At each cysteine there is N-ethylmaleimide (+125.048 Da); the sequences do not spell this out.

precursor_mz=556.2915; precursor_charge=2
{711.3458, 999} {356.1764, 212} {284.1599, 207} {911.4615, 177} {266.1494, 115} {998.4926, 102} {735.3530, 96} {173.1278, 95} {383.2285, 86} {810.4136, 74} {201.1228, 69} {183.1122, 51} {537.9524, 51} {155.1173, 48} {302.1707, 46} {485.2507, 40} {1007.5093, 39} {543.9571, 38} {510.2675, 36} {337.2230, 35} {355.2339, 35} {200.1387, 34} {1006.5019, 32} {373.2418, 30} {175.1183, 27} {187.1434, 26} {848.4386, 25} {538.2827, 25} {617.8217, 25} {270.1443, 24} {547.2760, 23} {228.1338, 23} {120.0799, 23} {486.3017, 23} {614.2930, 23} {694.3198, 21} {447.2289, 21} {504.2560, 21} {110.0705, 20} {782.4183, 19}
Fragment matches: {"y1 +R": 175.1183, "y3 +YF": 485.2507, "y4 +E": 614.2930, "y5 +P": 711.3458, "y5 2+": 356.1764, "y6 +V": 810.4136, "y7 +T": 911.4615, "y8 +S": 998.4926, "b2 +LS": 201.1228, "b3 +T": 302.1707, "y5-NH3": 694.3198, "y7-H2O 2+": 447.2289, "b2-H2O": 183.1122, "b3-H2O": 284.1599, "b4-H2O": 383.2285, "a2": 173.1278, "imm F": 120.0799}
Peptide: LSTVPEYFR
Confidence: secure
Modified residues: none; Molecular formula: C52H78N12O15; Calculated monoisotopic mass: 1110.5710 Da; Error: -2.3 ppm; Share of listed intensity explained: 73%; Cleavages seen: 7 of 8

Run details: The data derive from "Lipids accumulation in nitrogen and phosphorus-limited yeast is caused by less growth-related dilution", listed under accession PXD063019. The study's record names Yarrowia lipolytica and Rhodotorula toruloides. Experimental condition: strain: IFO0880; material: cells; method: label-free data-dependent acquisition, Orbitrap Fusion Lumos. Proteolytic enzyme: trypsin. Method used for fragmentation: HCD.